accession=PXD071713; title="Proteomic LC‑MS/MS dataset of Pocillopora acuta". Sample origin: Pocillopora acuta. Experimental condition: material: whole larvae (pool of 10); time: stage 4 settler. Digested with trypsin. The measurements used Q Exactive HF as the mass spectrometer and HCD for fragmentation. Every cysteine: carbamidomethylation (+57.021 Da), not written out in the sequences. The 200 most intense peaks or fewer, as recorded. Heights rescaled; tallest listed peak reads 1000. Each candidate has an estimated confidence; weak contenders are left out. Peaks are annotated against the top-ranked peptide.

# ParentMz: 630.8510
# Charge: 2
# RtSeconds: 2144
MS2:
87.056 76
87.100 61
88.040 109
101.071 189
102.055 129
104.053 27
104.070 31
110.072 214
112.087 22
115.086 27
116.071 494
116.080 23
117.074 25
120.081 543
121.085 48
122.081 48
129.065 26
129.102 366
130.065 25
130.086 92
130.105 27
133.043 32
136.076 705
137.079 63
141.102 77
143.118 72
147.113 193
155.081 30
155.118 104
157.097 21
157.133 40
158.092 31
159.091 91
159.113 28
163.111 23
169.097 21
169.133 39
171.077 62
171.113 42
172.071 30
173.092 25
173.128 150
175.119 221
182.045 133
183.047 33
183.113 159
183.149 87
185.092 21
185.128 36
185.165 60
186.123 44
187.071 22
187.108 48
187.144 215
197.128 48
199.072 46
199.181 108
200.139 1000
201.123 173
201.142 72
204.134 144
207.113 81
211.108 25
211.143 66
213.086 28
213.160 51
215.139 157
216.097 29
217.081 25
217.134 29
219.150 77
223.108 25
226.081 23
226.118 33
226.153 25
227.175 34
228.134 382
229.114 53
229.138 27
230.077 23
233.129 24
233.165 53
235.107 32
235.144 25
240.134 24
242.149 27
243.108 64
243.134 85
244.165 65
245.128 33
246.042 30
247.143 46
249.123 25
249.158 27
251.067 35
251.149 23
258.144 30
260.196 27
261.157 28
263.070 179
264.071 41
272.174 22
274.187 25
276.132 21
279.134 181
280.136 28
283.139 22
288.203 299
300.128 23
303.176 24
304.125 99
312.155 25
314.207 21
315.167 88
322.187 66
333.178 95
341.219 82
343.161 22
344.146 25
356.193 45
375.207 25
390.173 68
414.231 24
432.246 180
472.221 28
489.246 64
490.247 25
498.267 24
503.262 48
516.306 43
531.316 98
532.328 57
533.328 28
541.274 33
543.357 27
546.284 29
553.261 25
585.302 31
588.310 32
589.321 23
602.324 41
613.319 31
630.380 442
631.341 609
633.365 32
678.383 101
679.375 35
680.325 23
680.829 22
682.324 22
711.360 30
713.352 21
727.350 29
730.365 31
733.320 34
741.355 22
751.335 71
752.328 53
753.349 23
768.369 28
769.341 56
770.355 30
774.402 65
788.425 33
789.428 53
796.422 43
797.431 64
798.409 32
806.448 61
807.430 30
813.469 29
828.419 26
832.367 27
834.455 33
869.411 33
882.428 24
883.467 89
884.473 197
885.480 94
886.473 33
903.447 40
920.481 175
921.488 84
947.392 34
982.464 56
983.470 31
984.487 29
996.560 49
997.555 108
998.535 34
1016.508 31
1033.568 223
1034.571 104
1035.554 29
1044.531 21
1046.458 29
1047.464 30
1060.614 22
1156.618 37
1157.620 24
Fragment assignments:
200.14  a2
120.08  immonium F
228.13  b2
129.10  y1-H2O
1033.57  y9
147.11  y1
101.07  immonium Q
432.25  y4
920.48  y8
204.13  y2
102.06  immonium E
1034.57  y9 iso1
678.38  y6
531.32  y5
333.18  y3
130.09  y1-NH3
315.17  y3-H2O
921.49  y8 iso1
341.22  b3
87.06  a1
201.14  a2 iso1
489.25  int(NQFV)
806.45  y7
187.11  y2-NH3
503.26  int(LNQF)
121.09  immonium F iso1
356.19  int(LNQ)
186.12  y2-H2O
788.43  y7-H2O
130.11  y1-H2O iso1
229.14  b2 iso1
490.25  int(NQFV) iso1
211.11  b2-NH3
414.23  y4-H2O
Call: NILNQFVVEGK
Match confidence: very strong, 99%
Modifications: none; Formula: C57H93N15O17; Theoretical neutral mass: 1259.6874 Da; Precursor error: +0.0 ppm; Share of listed intensity explained: 32%; Cleavages seen: 9 of 10; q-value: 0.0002; Order not fixed by the main ion series: N1-I2